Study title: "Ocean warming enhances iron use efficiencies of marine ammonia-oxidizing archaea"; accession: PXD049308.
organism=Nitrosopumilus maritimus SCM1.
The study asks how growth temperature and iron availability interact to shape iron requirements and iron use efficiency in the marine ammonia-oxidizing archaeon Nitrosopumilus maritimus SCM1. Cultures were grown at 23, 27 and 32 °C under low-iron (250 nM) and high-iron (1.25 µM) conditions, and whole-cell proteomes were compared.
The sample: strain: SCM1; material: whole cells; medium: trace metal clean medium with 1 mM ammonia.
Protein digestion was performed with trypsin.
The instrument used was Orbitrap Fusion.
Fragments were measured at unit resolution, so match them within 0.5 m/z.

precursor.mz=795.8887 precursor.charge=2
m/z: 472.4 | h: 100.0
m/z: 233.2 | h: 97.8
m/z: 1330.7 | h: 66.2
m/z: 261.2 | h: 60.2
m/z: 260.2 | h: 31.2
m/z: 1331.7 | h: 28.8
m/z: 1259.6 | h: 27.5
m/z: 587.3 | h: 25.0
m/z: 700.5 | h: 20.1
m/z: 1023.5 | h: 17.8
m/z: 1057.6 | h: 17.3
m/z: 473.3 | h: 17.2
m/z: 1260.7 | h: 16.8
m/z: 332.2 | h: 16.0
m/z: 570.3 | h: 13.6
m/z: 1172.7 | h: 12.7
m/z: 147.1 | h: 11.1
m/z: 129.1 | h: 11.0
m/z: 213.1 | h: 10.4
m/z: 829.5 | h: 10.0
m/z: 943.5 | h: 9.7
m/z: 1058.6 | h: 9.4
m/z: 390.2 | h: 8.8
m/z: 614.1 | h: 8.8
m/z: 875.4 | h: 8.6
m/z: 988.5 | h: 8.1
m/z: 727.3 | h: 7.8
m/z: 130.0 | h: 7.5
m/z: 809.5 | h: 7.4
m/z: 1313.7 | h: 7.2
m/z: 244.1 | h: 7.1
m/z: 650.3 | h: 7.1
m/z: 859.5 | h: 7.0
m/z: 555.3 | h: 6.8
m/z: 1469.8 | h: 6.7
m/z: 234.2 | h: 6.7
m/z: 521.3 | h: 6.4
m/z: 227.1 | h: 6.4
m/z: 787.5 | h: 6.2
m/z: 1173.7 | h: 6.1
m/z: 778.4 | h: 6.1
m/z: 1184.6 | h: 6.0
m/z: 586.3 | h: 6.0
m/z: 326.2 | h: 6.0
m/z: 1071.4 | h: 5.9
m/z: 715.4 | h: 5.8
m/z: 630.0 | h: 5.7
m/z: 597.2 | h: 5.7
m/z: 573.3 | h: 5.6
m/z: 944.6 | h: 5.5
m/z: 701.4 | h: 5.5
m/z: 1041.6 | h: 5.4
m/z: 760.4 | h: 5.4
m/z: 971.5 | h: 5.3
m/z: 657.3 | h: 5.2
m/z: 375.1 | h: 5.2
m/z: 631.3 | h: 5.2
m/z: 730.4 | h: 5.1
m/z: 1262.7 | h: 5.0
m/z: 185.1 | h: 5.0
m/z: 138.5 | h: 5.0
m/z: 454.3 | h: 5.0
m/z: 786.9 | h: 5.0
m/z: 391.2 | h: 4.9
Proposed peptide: FIASDNNEIDPDIK (99%)
Molecular formula: C69H107N17O26
Theoretical neutral mass: 1589.7573 Da
Share of listed intensity explained: 67%
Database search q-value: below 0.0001
Organism: Nitrosopumilus maritimus
Annotated peaks: 129.1 = y1-H2O, 147.1 = y1, 233.2 = a2, 244.1 = b2-NH3, 260.2 = y2, 261.2 = b2, 332.2 = b3, 454.3 = y4-H2O, 472.4 = y4 or y8^2+, 570.3 = y5-NH3, 587.3 = y5, 631.3 = b6-NH3, 700.5 = y6, 701.4 = y6 M+1, 786.9 = p-H2O^2+, 829.5 = y7, 943.5 = y8, 944.6 = y8 M+1, 1057.6 = y9, 1058.6 = y9 M+1, 1172.7 = y10, 1173.7 = y10 M+1, 1259.6 = y11, 1260.7 = y11 M+1, 1330.7 = y12